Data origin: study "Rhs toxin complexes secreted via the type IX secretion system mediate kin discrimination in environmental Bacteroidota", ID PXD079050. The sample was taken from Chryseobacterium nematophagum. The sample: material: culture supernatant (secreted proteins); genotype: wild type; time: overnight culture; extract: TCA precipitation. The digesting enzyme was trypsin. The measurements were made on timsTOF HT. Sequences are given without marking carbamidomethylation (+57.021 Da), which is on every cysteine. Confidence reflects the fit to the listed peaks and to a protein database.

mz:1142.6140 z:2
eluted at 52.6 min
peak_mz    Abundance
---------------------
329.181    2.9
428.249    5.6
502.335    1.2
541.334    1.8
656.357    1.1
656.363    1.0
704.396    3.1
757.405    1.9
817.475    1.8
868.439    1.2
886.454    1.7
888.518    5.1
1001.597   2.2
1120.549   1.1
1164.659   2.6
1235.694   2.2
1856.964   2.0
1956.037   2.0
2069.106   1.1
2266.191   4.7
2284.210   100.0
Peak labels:
* 502.335 = y5
* 704.396 = y7
* 817.475 = y8
* 888.518 = y9
* 1001.597 = y10
* 1164.659 = y11
* 1235.694 = y12
* 1856.964 = y17
* 1956.037 = y18
* 2069.106 = y19
* 329.181 = b3
* 428.249 = b4
* 541.334 = b5
* 656.363 = b6
* 757.405 = b7
* 886.454 = b8
* 1120.549 = b10
* 868.439 = b8-H2O
* 2284.210 = parent
Matches:
1. NTLVLDTEYAYIALSDKGVAK (99%)
Mods: none
Molecular formula: C103H166N24O34
Calculated monoisotopic mass: 2283.1998 Da
Mass error: +6.0 ppm
Intensity explained: 96%
Cleavages seen: 14 of 20
Precursor neutral mass: 2283.213 Da
Order not fixed by the main ion series: N1-T2, S15-D16, K17-K21